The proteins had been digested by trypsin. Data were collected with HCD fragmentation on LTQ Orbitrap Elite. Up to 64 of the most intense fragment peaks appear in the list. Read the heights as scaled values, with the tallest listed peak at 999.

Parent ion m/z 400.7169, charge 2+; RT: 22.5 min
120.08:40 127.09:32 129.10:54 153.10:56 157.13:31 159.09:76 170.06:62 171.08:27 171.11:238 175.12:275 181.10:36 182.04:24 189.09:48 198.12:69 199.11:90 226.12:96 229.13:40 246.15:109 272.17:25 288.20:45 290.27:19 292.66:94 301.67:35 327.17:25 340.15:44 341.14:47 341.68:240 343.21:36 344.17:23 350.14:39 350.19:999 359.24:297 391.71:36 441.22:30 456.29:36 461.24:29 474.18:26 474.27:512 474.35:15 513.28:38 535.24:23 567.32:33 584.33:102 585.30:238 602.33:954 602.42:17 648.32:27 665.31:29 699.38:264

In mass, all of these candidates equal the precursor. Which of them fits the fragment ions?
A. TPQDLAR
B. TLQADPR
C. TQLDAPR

Candidate A.

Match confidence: near certain
Interpreted peaks:
171.11 a2
175.12 y1
181.10 b2-H2O
198.12 int(PQ-CO)
199.11 b2
226.12 int(PQ)
229.13 y2-NH3
246.15 y2
292.66 y5-H2O 2+
301.67 y5 2+
327.17 b3
341.14 int(PQD)
341.68 y6-NH3 2+
350.19 y6 2+
359.24 y3
391.71 precursor-H2O 2+
474.27 y4
585.30 y5-NH3
602.33 y5
699.38 y6